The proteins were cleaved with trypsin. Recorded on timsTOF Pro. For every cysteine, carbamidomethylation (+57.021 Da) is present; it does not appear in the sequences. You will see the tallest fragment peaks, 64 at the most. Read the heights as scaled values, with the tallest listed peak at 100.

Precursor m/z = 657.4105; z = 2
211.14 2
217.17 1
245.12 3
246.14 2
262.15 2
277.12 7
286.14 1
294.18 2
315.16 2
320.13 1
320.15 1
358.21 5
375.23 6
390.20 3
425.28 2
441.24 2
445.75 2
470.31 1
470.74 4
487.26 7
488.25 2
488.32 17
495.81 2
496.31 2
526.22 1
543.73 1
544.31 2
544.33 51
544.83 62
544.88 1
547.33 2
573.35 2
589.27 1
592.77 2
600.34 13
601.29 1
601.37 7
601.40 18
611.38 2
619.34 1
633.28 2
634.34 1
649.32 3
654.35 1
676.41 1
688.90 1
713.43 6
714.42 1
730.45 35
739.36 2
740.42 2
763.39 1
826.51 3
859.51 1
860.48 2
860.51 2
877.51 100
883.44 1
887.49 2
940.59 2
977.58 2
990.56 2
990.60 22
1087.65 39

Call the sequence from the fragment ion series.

With a charge of 2+, the precursor at m/z 657.4105 amounts to 1312.806 Da as a neutral molecule.

For the y series, read from the C-terminus and start from water plus a proton (19.018):
y2 262.15: +243.13 = possibly D + K, or R + S (order not shown)
y3 375.23: +113.08 = L/I
y4 488.32: +113.09 = L/I
y5 601.40: +113.08 = L/I
y6 730.45: +129.05 = E
y7 877.51: +147.06 = F
y8 990.60: +113.09 = L/I
y9 1087.65: +97.05 = P
From the last y ion to the whole peptide (MH+): 226.16 = a gap consistent with L/I + L/I

Start at 1.007 (a proton) and follow the b series from the N-terminus:
b 713.43: +712.42 = a gap that this step does not resolve
b 826.51: +113.08 = L/I

Sequence with mass gaps: [gap 226.16]PLFELLL[gap 243.13]. Mass does not tell L from I, so L stands for either.

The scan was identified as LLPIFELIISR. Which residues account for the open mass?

226.16 = LL (calculated 226.168)
243.13 = SR (calculated 243.133)
Calculated mass 1312.812 Da; observed 1312.806 Da.

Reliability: 99%
Explained peaks:
  262.15 y2
  375.23 y3
  488.32 y4
  601.40 y5
  730.45 y6
  877.51 y7
  990.60 y8
  495.81 y8^2
  1087.65 y9
  544.33 y9^2
  713.43 b6
  826.51 b7
  245.12 y2-NH3
  358.21 y3-NH3
  470.31 y4-H2O
  859.51 y7-H2O
  860.48 y7-NH3
  211.14 int. LP
  390.20 int. IFE
  487.26 int. PIFE
  600.34 int. PIFEL
  544.83 y9^2 13C